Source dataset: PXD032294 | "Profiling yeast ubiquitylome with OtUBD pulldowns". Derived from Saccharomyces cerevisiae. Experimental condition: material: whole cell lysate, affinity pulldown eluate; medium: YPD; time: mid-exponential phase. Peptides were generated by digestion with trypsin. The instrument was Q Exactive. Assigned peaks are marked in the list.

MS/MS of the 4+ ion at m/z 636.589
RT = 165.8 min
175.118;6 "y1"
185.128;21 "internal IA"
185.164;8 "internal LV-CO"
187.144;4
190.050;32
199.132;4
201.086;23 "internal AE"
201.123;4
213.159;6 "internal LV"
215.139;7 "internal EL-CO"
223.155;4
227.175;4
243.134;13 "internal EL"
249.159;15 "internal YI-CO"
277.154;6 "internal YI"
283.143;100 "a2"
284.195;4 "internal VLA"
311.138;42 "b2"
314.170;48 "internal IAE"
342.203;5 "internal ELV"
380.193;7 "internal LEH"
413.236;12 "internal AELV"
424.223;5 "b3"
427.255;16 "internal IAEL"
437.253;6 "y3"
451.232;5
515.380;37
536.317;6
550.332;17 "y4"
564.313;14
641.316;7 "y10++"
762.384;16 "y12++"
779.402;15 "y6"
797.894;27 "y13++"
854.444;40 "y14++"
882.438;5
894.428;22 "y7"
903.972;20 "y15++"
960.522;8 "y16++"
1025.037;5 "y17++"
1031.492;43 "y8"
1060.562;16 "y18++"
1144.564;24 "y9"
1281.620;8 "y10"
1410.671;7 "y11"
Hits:
#1 FYIAELVLALEHLHDNDIVYR (0.99)
Modifications: none | Molecular formula: C119H179N29O33 | Monoisotopic mass: 2542.3220 Da | Cleavages seen: 17 of 20 | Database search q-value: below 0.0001 | Source protein: Serine/threonine-protein kinase SCH9 (SCH9, P11792) | Position in protein: 517-537 | Precursor neutral mass: 2542.327 Da